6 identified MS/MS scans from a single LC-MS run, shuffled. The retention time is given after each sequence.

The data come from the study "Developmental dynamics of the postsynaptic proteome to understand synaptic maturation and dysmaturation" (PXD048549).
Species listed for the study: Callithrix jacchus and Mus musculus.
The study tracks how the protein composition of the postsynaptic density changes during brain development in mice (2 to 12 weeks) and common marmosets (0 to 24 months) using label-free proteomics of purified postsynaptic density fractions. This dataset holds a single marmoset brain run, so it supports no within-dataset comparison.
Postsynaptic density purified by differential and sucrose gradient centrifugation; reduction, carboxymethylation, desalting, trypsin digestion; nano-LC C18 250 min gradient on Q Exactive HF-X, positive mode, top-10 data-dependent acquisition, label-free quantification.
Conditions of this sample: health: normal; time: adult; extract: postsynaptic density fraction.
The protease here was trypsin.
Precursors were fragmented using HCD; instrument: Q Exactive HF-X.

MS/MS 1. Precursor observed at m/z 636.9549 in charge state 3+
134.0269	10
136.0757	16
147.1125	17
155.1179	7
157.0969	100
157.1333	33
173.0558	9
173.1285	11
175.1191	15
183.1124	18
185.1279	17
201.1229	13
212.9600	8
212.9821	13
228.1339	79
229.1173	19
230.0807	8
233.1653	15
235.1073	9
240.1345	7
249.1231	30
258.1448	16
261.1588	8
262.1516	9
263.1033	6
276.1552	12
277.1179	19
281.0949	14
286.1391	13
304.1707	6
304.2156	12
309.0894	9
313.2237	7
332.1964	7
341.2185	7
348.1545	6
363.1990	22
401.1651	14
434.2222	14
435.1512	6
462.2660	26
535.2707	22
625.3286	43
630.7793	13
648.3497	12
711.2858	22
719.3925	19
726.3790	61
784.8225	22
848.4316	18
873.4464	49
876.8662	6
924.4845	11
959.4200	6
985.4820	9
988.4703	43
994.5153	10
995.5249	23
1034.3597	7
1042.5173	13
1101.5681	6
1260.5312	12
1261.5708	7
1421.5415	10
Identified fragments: y1 +K 147.1125; y2 +E 276.1552; y4 +GT 434.2222; y5 +T 535.2707; y6 +L 648.3497; y7 +A 719.3925; y8 +E 848.4316; y9 +H 985.4820; y10 +G 1042.5173; y12 +GC[+58.0055] 1260.5312; y12++ 630.7793; y13 +C[+58.0055] 1421.5415; y13++ 711.2858; y14++ +F 784.8225; y16++ +AL 876.8662; b2 +GV 157.0969; b3 +A 228.1339; b4 +L 341.2185; y2-H2O 258.1448; a4 313.2237; ALF internal 332.1964
Assignment: GVALFC[+58.0055]GC[+58.0055]GHEALTGTEK (99%)
RT (min): 196.2

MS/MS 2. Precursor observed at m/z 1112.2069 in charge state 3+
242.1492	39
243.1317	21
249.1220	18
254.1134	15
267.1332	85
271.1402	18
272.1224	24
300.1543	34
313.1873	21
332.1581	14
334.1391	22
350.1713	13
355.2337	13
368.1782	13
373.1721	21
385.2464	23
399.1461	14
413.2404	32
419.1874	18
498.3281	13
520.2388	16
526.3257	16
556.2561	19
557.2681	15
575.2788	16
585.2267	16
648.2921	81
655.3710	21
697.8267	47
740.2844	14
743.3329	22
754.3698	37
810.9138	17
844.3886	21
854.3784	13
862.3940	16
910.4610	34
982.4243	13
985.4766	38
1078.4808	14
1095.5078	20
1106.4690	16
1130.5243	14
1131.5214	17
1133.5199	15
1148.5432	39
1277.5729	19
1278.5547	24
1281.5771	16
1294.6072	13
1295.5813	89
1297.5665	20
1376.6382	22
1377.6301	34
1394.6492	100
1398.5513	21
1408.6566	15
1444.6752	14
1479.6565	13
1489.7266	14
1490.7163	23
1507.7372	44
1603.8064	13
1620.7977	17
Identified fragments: y2 +TF 267.1332; y3 +T 368.1782; y5 +TS 556.2561; y13 1444.6752; b2 +LE 243.1317; b3 +G 300.1543; b4 +L 413.2404; b5 +L 526.3257; b6 +E 655.3710; b9 +NTD 985.4766; b10 +Y 1148.5432; b11 +M[+15.9949] 1295.5813; b12 +V 1394.6492; b13 +L 1507.7372; b14 +L 1620.7977; y2-H2O 249.1220; y3-H2O 350.1713; b10-H2O 1130.5243; b10-NH3 1131.5214; b11-H2O 1277.5729; b11-NH3 1278.5547; b12-H2O 1376.6382; b12-NH3 1377.6301; b13-H2O 1489.7266; b13-NH3 1490.7163; b14-NH3 1603.8064; a4 385.2464; a5 498.3281; LQ internal 242.1492; QAA internal 271.1402; LQA internal 313.1873; LLQ internal 355.2337
Assignment: LEGLLENTDYM[+15.9949]VLLQAAQDTAWSSITSTTF (99%)
RT (min): 227.4

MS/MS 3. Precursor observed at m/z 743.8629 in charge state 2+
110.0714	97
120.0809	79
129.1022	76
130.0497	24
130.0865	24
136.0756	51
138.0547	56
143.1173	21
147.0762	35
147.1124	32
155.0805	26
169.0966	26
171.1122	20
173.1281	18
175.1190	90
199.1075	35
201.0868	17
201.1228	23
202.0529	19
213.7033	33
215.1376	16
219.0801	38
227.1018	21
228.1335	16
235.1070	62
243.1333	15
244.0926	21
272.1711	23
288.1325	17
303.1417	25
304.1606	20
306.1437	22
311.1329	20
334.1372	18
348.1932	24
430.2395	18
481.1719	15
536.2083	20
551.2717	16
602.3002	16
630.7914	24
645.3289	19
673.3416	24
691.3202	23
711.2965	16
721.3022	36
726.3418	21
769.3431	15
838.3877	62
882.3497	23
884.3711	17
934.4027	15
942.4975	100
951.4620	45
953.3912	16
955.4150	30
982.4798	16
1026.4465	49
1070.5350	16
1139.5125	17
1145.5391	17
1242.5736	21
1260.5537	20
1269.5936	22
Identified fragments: y1 +R 175.1190; y6 769.3431; y7 +D 884.3711; y8 +A 955.4150; y9 +A 1026.4465; y10 +L 1139.5125; b2 +YA 235.1070; b3 +L 348.1932; Y immonium 136.0756
Assignment: YALLAADQDTSYR (99%)
RT (min): 185.7

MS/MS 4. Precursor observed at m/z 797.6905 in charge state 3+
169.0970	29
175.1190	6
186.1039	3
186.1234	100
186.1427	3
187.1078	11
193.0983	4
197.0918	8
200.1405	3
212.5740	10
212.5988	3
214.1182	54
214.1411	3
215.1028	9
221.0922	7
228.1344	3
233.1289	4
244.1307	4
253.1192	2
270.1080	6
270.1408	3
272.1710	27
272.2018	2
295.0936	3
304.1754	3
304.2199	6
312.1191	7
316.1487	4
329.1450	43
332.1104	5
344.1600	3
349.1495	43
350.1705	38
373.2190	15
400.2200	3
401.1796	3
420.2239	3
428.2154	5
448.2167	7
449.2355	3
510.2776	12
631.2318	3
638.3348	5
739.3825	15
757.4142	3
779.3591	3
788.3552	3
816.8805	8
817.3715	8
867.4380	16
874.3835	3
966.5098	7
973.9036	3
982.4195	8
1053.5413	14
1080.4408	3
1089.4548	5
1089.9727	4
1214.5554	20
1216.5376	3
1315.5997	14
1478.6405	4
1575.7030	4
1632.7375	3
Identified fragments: y1 +R 175.1190; y2 +P 272.1710; y3 +T 373.2190; y4 +H 510.2776; y5 +Q 638.3348; y6 +T 739.3825; y7 +Q 867.4380; y8 +V 966.5098; y9 +S 1053.5413; y10 +C[+58.0055] 1214.5554; y11 +T 1315.5997; y13 +PY 1575.7030; y13++ 788.3552; y14 +G 1632.7375; y14++ 816.8805; y15++ +D 874.3835; y17++ +TD 982.4195; b2 +NV 214.1182; b3 +D 329.1450; b4 +V 428.2154; y13-H2O++ 779.3591; y17-NH3++ 973.9036; b2-NH3 197.0918; b3-NH3 312.1191; a2 186.1234; a4 400.2200; SV-H2O internal 169.0970; SV internal 187.1078; VQ-CO internal 200.1405; VD internal 215.1028; VQ internal 228.1344; DGP internal 270.1080; DVT internal 316.1487; TDD internal 332.1104
Assignment: NVDVTDDGPYTC[+58.0055]SVQTQHTPR (99%)
RT (min): 172.4

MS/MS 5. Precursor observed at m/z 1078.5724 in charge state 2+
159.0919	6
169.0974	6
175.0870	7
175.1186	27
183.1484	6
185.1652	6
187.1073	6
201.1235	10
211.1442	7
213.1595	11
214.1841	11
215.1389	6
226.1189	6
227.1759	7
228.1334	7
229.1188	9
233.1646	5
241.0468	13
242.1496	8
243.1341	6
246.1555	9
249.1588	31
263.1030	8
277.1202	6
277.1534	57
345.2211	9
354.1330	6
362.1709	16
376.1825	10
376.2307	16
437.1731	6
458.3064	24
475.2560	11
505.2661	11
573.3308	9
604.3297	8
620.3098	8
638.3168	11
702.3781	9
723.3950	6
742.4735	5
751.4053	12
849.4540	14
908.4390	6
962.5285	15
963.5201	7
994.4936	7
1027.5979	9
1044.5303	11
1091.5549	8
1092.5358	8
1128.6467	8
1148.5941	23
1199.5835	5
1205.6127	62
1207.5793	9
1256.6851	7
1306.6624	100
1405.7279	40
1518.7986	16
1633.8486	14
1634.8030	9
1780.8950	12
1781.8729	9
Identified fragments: y1 +R 175.1186; y2 +A 246.1555; y3 +V 345.2211; y4 +I 458.3064; y5 +D 573.3308; y6 +E 702.3781; y7 +F 849.4540; y8 +L 962.5285; y9 +E 1091.5549; y10 +G 1148.5941; y11 +G 1205.6127; y12 +T 1306.6624; y13 +V 1405.7279; y14 +L 1518.7986; y15 +D 1633.8486; y16 +F 1780.8950; b2 +YL 277.1534; b5 +VFD 638.3168; b6 +L 751.4053; b5-H2O 620.3098; a2 249.1588; LV-CO internal 185.1652; VT internal 201.1235; LV internal 213.1595; EL-CO internal 215.1389; DL internal 229.1188; EL internal 243.1341; FD internal 263.1030; FE internal 277.1202; VFD internal 362.1709; LVFD internal 475.2560
Assignment: YLVFDLVTGGELFEDIVAR (99%)
RT (min): 229.8

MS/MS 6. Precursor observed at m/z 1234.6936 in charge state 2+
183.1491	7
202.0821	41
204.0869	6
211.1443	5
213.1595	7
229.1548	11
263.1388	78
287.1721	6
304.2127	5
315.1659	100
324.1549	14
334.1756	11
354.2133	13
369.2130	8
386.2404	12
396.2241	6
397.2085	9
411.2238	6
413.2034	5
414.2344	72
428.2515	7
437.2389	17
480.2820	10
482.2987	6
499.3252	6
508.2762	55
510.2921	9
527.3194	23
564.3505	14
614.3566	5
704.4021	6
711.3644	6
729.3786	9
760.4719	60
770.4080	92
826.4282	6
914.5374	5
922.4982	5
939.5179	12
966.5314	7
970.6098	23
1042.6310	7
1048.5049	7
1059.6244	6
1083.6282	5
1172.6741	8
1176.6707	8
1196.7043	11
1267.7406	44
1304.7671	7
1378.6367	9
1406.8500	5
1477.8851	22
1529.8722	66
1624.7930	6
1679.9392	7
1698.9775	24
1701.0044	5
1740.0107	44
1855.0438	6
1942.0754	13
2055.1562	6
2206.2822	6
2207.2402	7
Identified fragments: y2 +PF 263.1388; y3 +A 334.1756; y7 770.4080; y9 +PV 966.5314; y11 +PL 1176.6707; y12 +K 1304.7671; y15 +PGA 1529.8722; y17 +PI 1740.0107; y18 +D 1855.0438; y19 +S 1942.0754; y20 +I 2055.1562; b2 +SN 202.0821; b3 +L 315.1659; b4 +V 414.2344; b5 +I 527.3194; b6 +S 614.3566; b7 +D 729.3786; b8 +P 826.4282; b9 +I 939.5179; b17 1698.9775; b4-H2O 396.2241; b4-NH3 397.2085; b5-NH3 510.2921; b7-H2O 711.3644; b9-NH3 922.4982; a3 287.1721; a4 386.2404; a5 499.3252; PI-CO internal 183.1491; PI internal 211.1443; LV internal 213.1595; PPE internal 324.1549; PGAK internal 354.2133; PELA internal 411.2238; ISDP internal 413.2034; PPEL internal 437.2389; PPELA internal 508.2762; PIPGAK internal 564.3505
Assignment: SNLVISDPIPGAKPLPVPPELAPF (99%)
RT (min): 226.1